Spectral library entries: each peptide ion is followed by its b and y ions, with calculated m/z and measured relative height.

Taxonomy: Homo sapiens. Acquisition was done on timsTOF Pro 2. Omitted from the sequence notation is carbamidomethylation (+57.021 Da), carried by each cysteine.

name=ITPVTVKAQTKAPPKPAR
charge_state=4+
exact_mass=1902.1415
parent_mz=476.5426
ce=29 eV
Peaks
175.119 : 20 = y1
246.156 : 18 = y2
284.682 : 7 = y5^2
333.208 : 42 = y6^2
343.209 : 84 = y3
368.727 : 33 = y7^2
405.758 : 47 = b8^2
432.774 : 17 = y8^2
471.304 : 17 = y4
483.298 : 30 = y9^2
512.308 : 14 = b5
547.327 : 35 = y10^2
568.357 : 86 = y5
582.846 : 14 = y11^2
646.893 : 18 = y12^2
665.409 : 100 = y6
696.428 : 33 = y13^2
736.446 : 16 = y7
739.471 : 16 = b7
746.952 : 19 = y14^2
810.508 : 7 = b8
829.504 : 22 = b16^2
864.541 : 7 = y8
965.589 : 7 = y9
1093.648 : 7 = y10
1164.685 : 19 = y11
1167.710 : 7 = b11
$$$$

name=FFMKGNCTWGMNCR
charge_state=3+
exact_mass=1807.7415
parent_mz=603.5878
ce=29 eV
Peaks
295.144 : 52 = b2
449.193 : 39 = y3
580.233 : 23 = y4
637.254 : 64 = y5
680.785 : 11 = b11^2
692.289 : 31 = y11^2
725.344 : 97 = b6
757.810 : 36 = y12^2
823.334 : 100 = y6
885.375 : 29 = b7
986.422 : 48 = b8
1255.477 : 13 = y10
1383.571 : 46 = y11
$$$$

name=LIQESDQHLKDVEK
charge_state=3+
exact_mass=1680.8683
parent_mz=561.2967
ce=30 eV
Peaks
276.155 : 35 = y2
375.224 : 24 = y3
434.748 : 33 = y7^2
490.251 : 32 = y4
532.772 : 67 = b9^2
556.291 : 85 = y9^2
599.807 : 35 = y10^2
618.346 : 13 = y5
654.333 : 12 = b11^2
664.328 : 41 = y11^2
686.336 : 46 = b6
728.357 : 57 = y12^2
731.430 : 17 = y6
868.489 : 100 = y7
1198.606 : 27 = y10
$$$$

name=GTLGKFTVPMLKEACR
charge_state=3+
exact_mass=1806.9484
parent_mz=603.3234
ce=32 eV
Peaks
332.166 : 46 = y5^2
406.187 : 23 = y3
454.228 : 24 = y7^2
457.277 : 11 = b5
502.754 : 54 = y8^2
535.229 : 99 = y4
552.289 : 46 = y9^2
573.323 : 32 = b11^2
604.345 : 62 = b6
637.370 : 73 = b12^2
663.324 : 22 = y5
676.347 : 48 = y11^2
776.408 : 23 = y6
804.461 : 100 = b8
901.514 : 27 = b9
907.449 : 63 = y7
1004.502 : 62 = y8
1032.555 : 26 = b10
$$$$

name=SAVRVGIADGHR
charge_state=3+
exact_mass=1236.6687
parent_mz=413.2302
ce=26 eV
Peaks
242.617 : 77 = y4^2
312.178 : 52 = y2
342.214 : 44 = b7^2
363.188 : 59 = y7^2
369.199 : 81 = y3
414.246 : 20 = b4
484.226 : 51 = y4
490.773 : 59 = y9^2
513.314 : 49 = b5
540.307 : 67 = y10^2
555.263 : 93 = y5
570.336 : 100 = b6
575.826 : 31 = y11^2
668.347 : 24 = y6
683.420 : 54 = b7
725.369 : 47 = y7
754.457 : 29 = b8
926.505 : 28 = b10
$$$$